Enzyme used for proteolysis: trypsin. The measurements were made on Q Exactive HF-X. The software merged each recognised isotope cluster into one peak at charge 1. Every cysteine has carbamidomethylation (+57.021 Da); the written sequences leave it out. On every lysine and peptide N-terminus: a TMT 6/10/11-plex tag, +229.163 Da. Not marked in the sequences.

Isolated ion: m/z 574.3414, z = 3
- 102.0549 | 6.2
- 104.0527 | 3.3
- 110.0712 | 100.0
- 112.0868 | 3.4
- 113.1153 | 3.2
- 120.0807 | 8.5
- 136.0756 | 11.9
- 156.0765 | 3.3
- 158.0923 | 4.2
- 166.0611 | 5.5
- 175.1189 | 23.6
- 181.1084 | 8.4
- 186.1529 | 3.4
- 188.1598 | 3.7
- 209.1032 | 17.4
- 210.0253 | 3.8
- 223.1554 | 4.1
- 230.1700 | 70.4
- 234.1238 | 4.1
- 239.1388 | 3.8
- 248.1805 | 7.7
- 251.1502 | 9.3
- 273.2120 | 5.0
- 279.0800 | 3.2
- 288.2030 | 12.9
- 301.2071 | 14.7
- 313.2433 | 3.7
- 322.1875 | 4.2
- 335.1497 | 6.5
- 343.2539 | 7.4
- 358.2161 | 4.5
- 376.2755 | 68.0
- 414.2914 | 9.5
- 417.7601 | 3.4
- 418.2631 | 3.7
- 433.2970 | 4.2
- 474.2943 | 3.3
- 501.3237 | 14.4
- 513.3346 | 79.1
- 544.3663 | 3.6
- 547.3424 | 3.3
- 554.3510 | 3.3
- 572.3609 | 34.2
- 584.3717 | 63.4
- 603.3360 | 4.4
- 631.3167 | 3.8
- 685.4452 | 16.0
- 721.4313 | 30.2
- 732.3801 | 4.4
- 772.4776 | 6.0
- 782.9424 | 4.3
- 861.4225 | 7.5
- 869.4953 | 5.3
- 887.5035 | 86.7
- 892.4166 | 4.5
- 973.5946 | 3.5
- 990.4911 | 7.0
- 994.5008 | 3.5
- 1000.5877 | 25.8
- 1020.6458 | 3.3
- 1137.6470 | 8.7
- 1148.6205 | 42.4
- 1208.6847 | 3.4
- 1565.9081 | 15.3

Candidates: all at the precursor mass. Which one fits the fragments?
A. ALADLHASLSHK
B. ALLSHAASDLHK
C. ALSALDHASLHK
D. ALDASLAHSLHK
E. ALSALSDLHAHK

Answer: E
b and y ions with a match: 5 for A, 5 for B, 8 for C, 5 for D and 15 for E.

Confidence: 0.99
Peak annotations: [(110.0712, "H immonium"), (887.5035, "b7"), (513.3346, "y2"), (230.1700, "tag ion"), (376.2755, "y1"), (584.3717, "y3"), (572.3609, "b4"), (721.4313, "y4"), (1000.5877, "b8"), (209.1032, "int HA"), (685.4452, "b5"), (301.2071, "b1"), (501.3237, "b3"), (414.2914, "b2"), (251.1502, "int LH"), (1137.6470, "b9"), (181.1084, "int HA-CO"), (772.4776, "b6"), (869.4953, "b7-H2O"), (273.2120, "a1"), (322.1875, "int LHA"), (223.1554, "int LH-CO"), (544.3663, "a4"), (417.7601, "y5++"), (1208.6847, "b10"), (554.3510, "b4-H2O")]